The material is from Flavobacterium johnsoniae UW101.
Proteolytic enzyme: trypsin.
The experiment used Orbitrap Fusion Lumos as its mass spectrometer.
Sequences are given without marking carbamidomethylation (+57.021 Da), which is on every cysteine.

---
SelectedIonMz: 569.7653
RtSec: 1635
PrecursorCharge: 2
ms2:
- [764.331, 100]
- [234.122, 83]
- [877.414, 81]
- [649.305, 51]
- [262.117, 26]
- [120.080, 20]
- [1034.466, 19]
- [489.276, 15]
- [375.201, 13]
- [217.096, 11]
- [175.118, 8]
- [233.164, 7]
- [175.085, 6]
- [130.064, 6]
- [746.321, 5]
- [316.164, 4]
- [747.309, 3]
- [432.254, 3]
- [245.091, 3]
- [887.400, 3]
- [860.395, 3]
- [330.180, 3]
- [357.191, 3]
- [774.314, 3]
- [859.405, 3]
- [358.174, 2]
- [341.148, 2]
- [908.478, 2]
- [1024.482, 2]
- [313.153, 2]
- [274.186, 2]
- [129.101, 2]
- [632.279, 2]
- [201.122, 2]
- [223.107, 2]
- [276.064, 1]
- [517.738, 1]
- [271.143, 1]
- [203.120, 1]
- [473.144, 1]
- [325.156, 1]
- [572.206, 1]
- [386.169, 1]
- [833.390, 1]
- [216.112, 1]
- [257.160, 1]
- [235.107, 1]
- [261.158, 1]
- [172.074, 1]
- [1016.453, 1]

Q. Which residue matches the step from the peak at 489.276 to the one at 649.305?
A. The separation is 160.029, consistent with cysteine (C) with carbamidomethylation at residue mass 160.031.

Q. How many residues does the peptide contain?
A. A total of 10 residues.

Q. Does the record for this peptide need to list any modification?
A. Modifications to report: none.

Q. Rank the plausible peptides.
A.
1. NFIDCGGTVR (confidence 99%)

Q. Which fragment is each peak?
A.
175.118: y1
274.186: y2
432.254: y4
489.276: y5
649.305: y6
325.156: y6^2
764.331: y7
877.414: y8
1024.482: y9
262.117: b2
375.201: b3
257.160: y2-NH3
632.279: y6-NH3
746.321: y7-H2O
747.309: y7-NH3
859.405: y8-H2O
860.395: y8-NH3
245.091: b2-NH3
357.191: b3-H2O
358.174: b3-NH3
234.122: a2
201.122: int. TV
233.164: int. FI-CO
261.158: int. FI
276.064: int. DC
120.080: F immonium

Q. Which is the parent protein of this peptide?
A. Uncharacterized protein (Fjoh_4420, A5FBI7), residues 41 to 50; number of other genes with the same peptide: 2.